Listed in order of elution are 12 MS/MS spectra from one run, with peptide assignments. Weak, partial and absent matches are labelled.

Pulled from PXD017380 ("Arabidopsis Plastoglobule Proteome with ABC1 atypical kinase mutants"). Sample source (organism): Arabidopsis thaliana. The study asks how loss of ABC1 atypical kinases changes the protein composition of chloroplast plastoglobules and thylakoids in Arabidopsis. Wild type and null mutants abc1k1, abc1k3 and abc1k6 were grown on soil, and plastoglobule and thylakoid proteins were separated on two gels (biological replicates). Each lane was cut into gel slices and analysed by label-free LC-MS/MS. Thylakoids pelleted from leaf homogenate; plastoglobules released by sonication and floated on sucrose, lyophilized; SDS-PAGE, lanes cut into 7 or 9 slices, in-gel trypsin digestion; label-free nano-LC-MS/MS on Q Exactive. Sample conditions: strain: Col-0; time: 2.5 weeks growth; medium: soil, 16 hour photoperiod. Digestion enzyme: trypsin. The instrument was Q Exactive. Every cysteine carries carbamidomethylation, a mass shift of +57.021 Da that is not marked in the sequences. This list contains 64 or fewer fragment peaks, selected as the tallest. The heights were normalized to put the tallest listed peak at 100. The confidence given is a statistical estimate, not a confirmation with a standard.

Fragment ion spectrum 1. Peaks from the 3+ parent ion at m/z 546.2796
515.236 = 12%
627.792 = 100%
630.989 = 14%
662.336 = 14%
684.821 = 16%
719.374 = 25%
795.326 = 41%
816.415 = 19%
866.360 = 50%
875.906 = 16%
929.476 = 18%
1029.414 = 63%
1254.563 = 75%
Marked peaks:
  627.79 y11^2+
  795.33 y7
  866.36 y8
  1029.41 y9
  1254.56 y11
Hits:
- LGVIPKYAGDESEMK (fairly high)
Mods: none
Mass error: -0.5 ppm
Explained intensity: 71%

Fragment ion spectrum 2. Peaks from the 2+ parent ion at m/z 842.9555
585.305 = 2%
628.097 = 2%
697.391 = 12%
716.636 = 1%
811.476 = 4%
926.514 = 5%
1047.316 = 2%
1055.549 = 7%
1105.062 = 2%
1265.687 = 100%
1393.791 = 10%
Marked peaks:
  585.31 y5
  697.39 y12^2+
  811.48 y7
  926.51 y8
  1055.55 y9
  1265.69 y11
  1393.79 y12
Hits:
- YQKPLEDILAQNPR (fairly high)
Mods: none
Mass error: +1.2 ppm
Explained intensity: 95%

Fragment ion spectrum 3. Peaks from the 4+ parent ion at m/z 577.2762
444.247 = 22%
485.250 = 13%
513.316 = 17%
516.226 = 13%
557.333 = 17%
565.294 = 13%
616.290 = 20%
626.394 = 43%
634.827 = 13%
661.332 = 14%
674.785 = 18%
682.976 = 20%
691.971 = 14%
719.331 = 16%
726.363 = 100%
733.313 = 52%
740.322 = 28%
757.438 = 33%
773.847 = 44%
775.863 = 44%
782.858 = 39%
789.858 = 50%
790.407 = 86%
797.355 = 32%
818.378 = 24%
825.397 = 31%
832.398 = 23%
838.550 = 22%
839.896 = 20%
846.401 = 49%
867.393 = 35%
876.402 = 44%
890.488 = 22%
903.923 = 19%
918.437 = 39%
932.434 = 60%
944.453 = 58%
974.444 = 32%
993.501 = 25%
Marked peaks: no assignments
Hits: unidentified

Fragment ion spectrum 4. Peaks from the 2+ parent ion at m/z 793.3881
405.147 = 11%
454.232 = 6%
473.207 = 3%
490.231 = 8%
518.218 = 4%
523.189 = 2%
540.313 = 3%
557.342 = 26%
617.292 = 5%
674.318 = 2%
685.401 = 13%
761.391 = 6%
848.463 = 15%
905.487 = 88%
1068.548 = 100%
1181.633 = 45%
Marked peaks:
  405.15 b4
  454.23 b5-CH4SO
  540.31 y5-NH3
  557.34 y5
  617.29 b6-CH4SO
  674.32 b7-CH4SO
  685.40 y6
  761.39 parent-CH4SO^2+
  848.46 y7
  905.49 y8
  1068.55 y9
  1181.63 y10
Hits:
- AGEM(+15.99)LYGYQPLATR (fairly high)
Mods: oxidation on M4
Mass error: +0.6 ppm
Explained intensity: 95%

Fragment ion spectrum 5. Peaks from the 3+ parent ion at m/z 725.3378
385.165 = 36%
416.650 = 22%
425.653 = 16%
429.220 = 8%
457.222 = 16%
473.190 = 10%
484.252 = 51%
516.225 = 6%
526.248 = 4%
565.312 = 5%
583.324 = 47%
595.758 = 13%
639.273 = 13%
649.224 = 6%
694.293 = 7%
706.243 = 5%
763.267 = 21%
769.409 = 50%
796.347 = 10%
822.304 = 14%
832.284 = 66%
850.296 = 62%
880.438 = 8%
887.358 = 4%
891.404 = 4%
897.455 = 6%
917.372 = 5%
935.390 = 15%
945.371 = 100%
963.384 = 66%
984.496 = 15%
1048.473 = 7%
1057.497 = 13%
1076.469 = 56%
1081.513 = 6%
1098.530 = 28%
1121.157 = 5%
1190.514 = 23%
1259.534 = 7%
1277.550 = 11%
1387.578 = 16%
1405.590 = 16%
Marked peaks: no assignments
Hits: no peptide assigned

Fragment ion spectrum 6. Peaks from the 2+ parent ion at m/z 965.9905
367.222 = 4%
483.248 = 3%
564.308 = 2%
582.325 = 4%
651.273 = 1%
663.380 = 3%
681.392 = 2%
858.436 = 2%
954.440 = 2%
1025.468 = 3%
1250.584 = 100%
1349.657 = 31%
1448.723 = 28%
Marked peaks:
  483.25 b6
  564.31 b7-H2O
  582.33 b7
  651.27 y5
  663.38 b8-H2O
  681.39 b8
  858.44 y16^2+
  954.44 y8
  1025.47 y9
  1250.58 y11
  1349.66 y12
  1448.72 y13
Hits:
- AGSPGIVVPQAGFVSMEER (fairly high)
Mods: none
Mass error: +2.4 ppm
Explained intensity: 98%

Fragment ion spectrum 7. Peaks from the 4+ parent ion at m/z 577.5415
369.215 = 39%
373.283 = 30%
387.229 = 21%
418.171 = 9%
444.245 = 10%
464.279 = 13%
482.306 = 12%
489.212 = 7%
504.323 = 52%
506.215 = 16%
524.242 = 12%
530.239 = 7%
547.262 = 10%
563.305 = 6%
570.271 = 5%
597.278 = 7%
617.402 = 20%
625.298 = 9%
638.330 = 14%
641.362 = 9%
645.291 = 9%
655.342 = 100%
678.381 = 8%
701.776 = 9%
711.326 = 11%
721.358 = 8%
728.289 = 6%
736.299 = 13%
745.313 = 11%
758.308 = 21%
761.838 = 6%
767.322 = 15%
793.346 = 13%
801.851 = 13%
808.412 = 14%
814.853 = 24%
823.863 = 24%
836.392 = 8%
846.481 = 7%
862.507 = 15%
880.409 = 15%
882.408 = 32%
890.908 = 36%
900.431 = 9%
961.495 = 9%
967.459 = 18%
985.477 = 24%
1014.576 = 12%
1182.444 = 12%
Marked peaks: no assignments
Hits: unknown

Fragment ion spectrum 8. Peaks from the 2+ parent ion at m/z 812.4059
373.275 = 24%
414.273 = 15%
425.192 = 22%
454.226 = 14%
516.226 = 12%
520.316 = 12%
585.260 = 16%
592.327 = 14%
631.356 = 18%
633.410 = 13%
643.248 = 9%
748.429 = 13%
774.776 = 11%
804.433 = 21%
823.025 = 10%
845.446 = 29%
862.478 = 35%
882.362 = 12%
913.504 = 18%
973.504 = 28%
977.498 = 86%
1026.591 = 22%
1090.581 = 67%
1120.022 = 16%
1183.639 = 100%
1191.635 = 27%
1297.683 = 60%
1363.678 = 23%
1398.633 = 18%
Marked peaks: no assignments
Hits: unassigned

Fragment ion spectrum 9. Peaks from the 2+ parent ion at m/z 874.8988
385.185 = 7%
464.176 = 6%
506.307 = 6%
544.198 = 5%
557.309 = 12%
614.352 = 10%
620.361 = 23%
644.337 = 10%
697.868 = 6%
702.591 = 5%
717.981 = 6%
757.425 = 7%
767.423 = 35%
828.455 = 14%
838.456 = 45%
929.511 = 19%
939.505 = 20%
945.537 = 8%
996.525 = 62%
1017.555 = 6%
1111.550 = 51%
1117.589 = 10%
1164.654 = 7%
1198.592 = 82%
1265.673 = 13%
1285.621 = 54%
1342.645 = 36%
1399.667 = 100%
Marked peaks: no assignments
Hits: not identified

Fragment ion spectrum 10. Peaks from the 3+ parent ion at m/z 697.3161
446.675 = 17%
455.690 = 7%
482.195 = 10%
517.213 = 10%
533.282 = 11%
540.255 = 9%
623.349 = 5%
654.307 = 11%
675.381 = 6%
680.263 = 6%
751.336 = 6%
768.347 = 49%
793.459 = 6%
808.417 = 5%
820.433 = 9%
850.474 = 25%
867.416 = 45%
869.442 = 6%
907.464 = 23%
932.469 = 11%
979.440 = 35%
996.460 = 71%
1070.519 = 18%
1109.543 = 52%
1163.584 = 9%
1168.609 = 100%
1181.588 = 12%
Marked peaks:
  517.21 b5
  540.26 y4
  654.31 y5
  680.26 b6
  768.35 y6
  867.42 y7
  979.44 y8-NH3
  996.46 y8
  1109.54 y9
Hits:
- CVEGAYETAIEVNNFMSR (fairly high)
Mods: only the fixed ones
Mass error: +1.0 ppm
Explained intensity: 50%

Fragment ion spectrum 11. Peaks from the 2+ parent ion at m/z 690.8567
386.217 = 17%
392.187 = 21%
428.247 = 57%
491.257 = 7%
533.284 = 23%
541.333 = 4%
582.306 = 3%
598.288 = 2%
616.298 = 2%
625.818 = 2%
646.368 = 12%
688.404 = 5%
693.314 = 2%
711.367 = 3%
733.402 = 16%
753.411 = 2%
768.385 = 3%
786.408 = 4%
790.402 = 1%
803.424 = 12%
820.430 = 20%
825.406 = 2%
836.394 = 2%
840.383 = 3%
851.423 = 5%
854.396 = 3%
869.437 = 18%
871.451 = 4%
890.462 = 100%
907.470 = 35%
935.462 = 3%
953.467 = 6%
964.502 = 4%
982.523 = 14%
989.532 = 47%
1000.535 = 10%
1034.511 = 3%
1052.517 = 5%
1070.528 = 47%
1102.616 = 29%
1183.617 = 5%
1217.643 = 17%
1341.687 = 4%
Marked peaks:
  392.19 b3
  428.25 y4
  491.26 b4
  541.33 y5
  688.40 y6
  693.31 b6
  786.41 y7-NH3
  803.42 y7
  840.38 b7
  890.46 y8
  935.46 b8-H2O
  953.47 b8
  989.53 y9
  1102.62 y10
  1217.64 y11
Hits:
- YDLVSDFLPPSK (high)
Mods: none
Mass error: +1.1 ppm
Explained intensity: 54%
Likely interfering peptide: TQGVETLGTIYSSSLFPNR, 3+, precursor 690.69. Ions: y3 386.22, y4 533.28, b6 616.30, y5 646.37, y6 733.40, y7 820.43, y8 907.47, b10 1000.54, y9 1070.53, y10 1183.62, y12 1341.69

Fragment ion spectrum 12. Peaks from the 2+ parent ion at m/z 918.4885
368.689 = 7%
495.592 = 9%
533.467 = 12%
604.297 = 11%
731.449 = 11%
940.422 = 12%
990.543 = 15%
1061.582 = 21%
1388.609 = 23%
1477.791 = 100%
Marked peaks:
  990.54 y9
  1061.58 y10
  1477.79 y14
Hits:
- GSLTPTFAAAALFIDNAR (low)